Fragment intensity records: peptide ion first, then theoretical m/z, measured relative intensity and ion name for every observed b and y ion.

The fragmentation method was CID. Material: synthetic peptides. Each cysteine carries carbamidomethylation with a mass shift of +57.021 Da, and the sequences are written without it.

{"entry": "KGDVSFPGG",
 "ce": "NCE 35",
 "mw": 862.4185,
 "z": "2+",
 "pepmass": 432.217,
 "ions": {"133.061": [2, "y2"], "186.124": [4, "b2"], "200.613": [2, "b4^2+"], "230.114": [728, "y3"], "244.129": [9, "b5^2+"], "301.151": [14, "b3"], "317.663": [11, "b6^2+"], "366.190": [162, "b7^2+"], "377.182": [106, "y4"], "394.701": [382, "b8^2+"], "400.219": [119, "b4"], "464.214": [55, "y5"], "487.251": [89, "b5"], "563.282": [13, "y6"], "634.320": [1000, "b6"], "678.309": [6, "y7"], "731.372": [8, "b7"], "735.331": [7, "y8"], "788.394": [45, "b8"]}}

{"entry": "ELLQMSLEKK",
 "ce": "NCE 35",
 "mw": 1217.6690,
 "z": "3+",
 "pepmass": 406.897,
 "ions": {"138.108": [4, "y2^2+"], "147.113": [36, "y1"], "202.629": [1, "y3^2+"], "243.134": [26, "b2"], "259.171": [26, "y4^2+"], "275.208": [17, "y2"], "302.687": [216, "y5^2+"], "356.218": [16, "b3"], "368.207": [1000, "y6^2+"], "432.236": [828, "y7^2+"], "488.778": [296, "y8^2+"], "517.334": [6, "y4"], "545.320": [12, "y9^2+"], "604.366": [1, "y5"], "615.317": [1, "b5"], "735.407": [1, "y6"], "944.476": [1, "b8"]}}

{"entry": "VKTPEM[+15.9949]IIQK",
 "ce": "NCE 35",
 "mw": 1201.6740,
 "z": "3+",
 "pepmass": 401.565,
 "ions": {"138.089": [1, "y2^2+"], "147.113": [51, "y1"], "165.113": [1, "b3^2+"], "194.631": [8, "y3^2+"], "228.171": [83, "b2"], "251.173": [20, "y4^2+"], "275.171": [40, "y2"], "278.160": [69, "b5^2+"], "324.691": [102, "y5^2+"], "329.218": [31, "b3"], "351.678": [104, "b6^2+"], "388.255": [143, "y3"], "389.212": [48, "y6^2+"], "408.220": [29, "b7^2+"], "426.271": [6, "b4"], "437.739": [62, "y7^2+"], "464.762": [24, "b8^2+"], "488.263": [730, "y8^2+"], "501.340": [197, "y4"], "528.792": [52, "b9^2+"], "552.310": [1000, "y9^2+"], "555.314": [28, "b5"], "648.375": [68, "y5"], "702.349": [33, "b6"], "777.417": [2, "y6"], "815.433": [19, "b7"], "874.470": [9, "y7"], "928.517": [9, "b8"], "975.518": [7, "y8"]}}

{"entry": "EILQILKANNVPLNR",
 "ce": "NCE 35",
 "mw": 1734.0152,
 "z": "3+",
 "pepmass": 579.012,
 "ions": {"175.119": [2, "y1"], "201.627": [1, "y3^2+"], "243.134": [27, "b2"], "250.153": [77, "y4^2+"], "289.162": [6, "y2"], "299.687": [10, "y5^2+"], "356.218": [20, "b3"], "356.709": [20, "y6^2+"], "402.246": [20, "y3"], "413.730": [7, "y7^2+"], "419.773": [8, "b7^2+"], "449.249": [10, "y8^2+"], "455.292": [23, "b8^2+"], "484.277": [27, "b4"], "499.299": [1000, "y4"], "512.313": [9, "b9^2+"], "513.296": [115, "y9^2+"], "569.335": [20, "b10^2+"], "569.838": [101, "y10^2+"], "597.361": [43, "b5"], "598.367": [60, "y5"], "618.869": [277, "b11^2+"], "626.380": [149, "y11^2+"], "667.396": [4, "b12^2+"], "690.410": [100, "y12^2+"], "710.445": [54, "b6"], "712.410": [36, "y6"], "723.938": [3, "b13^2+"], "746.952": [242, "y13^2+"], "780.959": [2, "b14^2+"], "803.494": [2, "y14^2+"], "826.453": [6, "y7"], "838.540": [7, "b7"], "897.490": [7, "y8"], "909.577": [7, "b8"], "1023.620": [6, "b9"], "1025.585": [1, "y9"], "1137.663": [8, "b10"], "1138.669": [4, "y10"], "1236.731": [14, "b11"]}}

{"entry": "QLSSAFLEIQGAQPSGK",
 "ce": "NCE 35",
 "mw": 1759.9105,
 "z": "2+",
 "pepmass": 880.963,
 "ions": {"291.166": [39, "y3"], "329.182": [16, "b3"], "388.219": [1000, "y4"], "416.214": [11, "b4"], "443.243": [5, "y9^2+"], "487.251": [51, "b5"], "516.278": [170, "y5"], "564.306": [3, "y11^2+"], "587.315": [122, "y6"], "634.320": [59, "b6"], "637.841": [10, "y12^2+"], "644.336": [923, "y7"], "716.875": [17, "y14^2+"], "747.404": [125, "b7"], "760.391": [15, "y15^2+"], "772.395": [435, "y8"], "885.479": [49, "y9"], "989.530": [209, "b9"], "1014.521": [634, "y10"], "1117.589": [363, "b10"], "1127.605": [414, "y11"], "1174.610": [71, "b11"], "1245.647": [265, "b12"], "1274.674": [394, "y12"], "1345.711": [92, "y13"], "1373.706": [782, "b13"], "1432.743": [75, "y14"], "1470.759": [15, "b14"], "1519.775": [139, "y15"], "1557.791": [65, "b15"], "1614.812": [17, "b16"], "1632.859": [4, "y16"]}}

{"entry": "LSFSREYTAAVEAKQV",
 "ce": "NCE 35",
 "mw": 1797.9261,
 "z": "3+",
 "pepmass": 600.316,
 "ions": {"187.624": [1, "y3^2+"], "201.123": [13, "b2"], "223.142": [9, "y4^2+"], "246.145": [29, "y2"], "296.166": [12, "b5^2+"], "337.198": [23, "y6^2+"], "348.192": [13, "b3"], "372.716": [45, "y7^2+"], "374.240": [45, "y3"], "408.235": [20, "y8^2+"], "435.224": [17, "b4"], "442.219": [72, "b7^2+"], "445.277": [98, "y4"], "458.759": [241, "y9^2+"], "492.743": [108, "b8^2+"], "528.261": [414, "b9^2+"], "540.290": [67, "y10^2+"], "563.780": [314, "b10^2+"], "574.320": [297, "y5"], "591.325": [516, "b5"], "613.314": [107, "b11^2+"], "673.388": [178, "y6"], "677.836": [193, "b12^2+"], "713.354": [212, "b13^2+"], "720.367": [60, "b6"], "726.378": [46, "y13^2+"], "744.425": [119, "y7"], "777.402": [379, "b14^2+"], "799.912": [58, "y14^2+"], "815.462": [66, "y8"], "841.431": [1000, "b15^2+"], "843.428": [64, "y15^2+"], "883.431": [21, "b7"], "916.510": [24, "y9"], "984.479": [72, "b8"], "1055.516": [21, "b9"], "1126.553": [36, "b10"], "1225.621": [11, "b11"], "1354.664": [4, "b12"], "1425.701": [5, "b13"], "1553.796": [6, "b14"]}}